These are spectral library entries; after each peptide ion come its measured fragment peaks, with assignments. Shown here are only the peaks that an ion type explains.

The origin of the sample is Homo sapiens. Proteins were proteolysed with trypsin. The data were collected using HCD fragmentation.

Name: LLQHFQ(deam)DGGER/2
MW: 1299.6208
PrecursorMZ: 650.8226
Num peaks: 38
110.072 246 imm. H
158.094 28 y1-NH3
175.120 253 y1
199.182 360 a2
227.177 134 b2
242.151 49 internal-LQ
257.140 80 internal-HF-CO
266.126 52 internal-QH
285.137 129 internal-HF
355.237 71 b3
379.210 24 internal-LQH
396.168 119 y7-H2O++
401.184 58 y4-NH3
413.196 17 internal-QHF
418.207 999 y4
464.300 93 a4
473.708 244 y8++
474.209 261 y8++ M+1
492.295 78 b4
516.210 20 y5-NH3
528.734 226 y9-H2O++
529.227 350 y9-NH3++
533.234 267 y5
537.737 25 y9++
594.278 48 y10++
611.369 20 a5
639.368 64 b5
642.315 18 p-NH3++
644.268 78 y6-H2O
645.255 38 y6-NH3
662.278 393 y6
809.348 791 y7
883.447 49 b7
929.373 18 y8-NH3
946.409 587 y8
1056.464 29 y9-H2O
1057.442 162 y9-NH3
1074.471 95 y9
Match probability: 99%

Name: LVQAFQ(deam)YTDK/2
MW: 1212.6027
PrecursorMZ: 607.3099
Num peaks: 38
120.081 297 imm. F
129.102 149 y1-H2O
130.087 74 y1-NH3
136.076 95 imm. Y
147.113 163 y1
172.108 81 internal-QA-CO
185.165 999 a2
191.119 56 internal-AF-CO
200.104 90 internal-QA
213.160 222 b2
219.114 70 internal-AF
228.135 97 internal-VQ
244.130 50 y2-H2O
249.125 50 internal-FQ(deam)-CO
262.140 204 y2
265.119 53 internal-YT
277.119 179 internal-FQ(deam)
341.219 93 b3
345.178 50 y3-H2O
347.172 62 internal-QAF
348.156 118 internal-AFQ(deam)
362.136 34 internal-YTD-H2O
363.188 318 y3
380.148 43 internal-YTD
401.686 31 y6++
440.184 51 internal-FQ(deam)Y
476.213 59 internal-QAFQ(deam)
492.228 261 y8-H2O++
508.243 61 y4-H2O
526.251 391 y4
637.286 99 y5-H2O
655.294 263 y5
802.363 328 y6
873.400 442 y7
983.448 119 y8-H2O
984.432 282 y8-NH3
1001.458 248 y8
1100.532 37 y9
Match probability: 99%

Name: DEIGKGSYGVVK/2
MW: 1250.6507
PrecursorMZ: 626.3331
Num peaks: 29
129.102 841 y1-H2O
130.087 271 y1-NH3
136.076 107 imm. Y
147.113 596 y1
186.124 264 internal-GK
217.082 268 a2
245.077 999 b2
246.181 481 y2
299.207 115 internal-IGK
358.159 148 b3
402.270 81 y4
415.180 87 b4
419.244 91 y8++
447.755 342 y9++
504.298 782 y10++
543.270 40 b5
559.814 111 y11-H2O++
568.819 266 y11++
617.322 307 p-H2O++
652.367 41 y6
709.390 805 y7
837.487 223 y8
894.506 985 y9
907.417 140 b9
988.477 48 b10-H2O
1006.486 249 b10
1007.590 164 y10
1087.542 35 b11-H2O
1105.549 126 b11
Match probability: 99%

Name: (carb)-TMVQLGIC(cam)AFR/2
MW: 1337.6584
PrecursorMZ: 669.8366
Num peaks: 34
101.071 72 imm. Q
120.081 138 imm. F
133.043 41 imm. C(cam)
158.093 57 y1-NH3
175.119 289 y1
200.139 37 internal-VQ-CO
228.134 97 internal-VQ
232.075 52 internal-C(cam)A
242.150 54 internal-QL
246.127 100 internal-IC(cam)-CO
248.106 228 a2
258.091 27 b2-H2O
274.122 67 internal-IC(cam)
276.101 999 b2
305.161 52 y2-NH3
322.187 46 y2
331.143 52 internal-GIC(cam)
357.159 30 b3-H2O
375.169 169 b3
393.225 55 y3
398.239 28 internal-VQLG
402.180 70 internal-GIC(cam)A
503.231 31 b4
536.228 82 y4-NH3
553.254 145 y4
666.339 67 y5
706.337 35 y6-NH3
723.361 606 y6
819.422 34 y7-NH3
836.446 453 y7
947.477 138 y8-NH3
964.503 531 y8
1046.543 29 y9-NH3
1063.572 679 y9
Match probability: 99%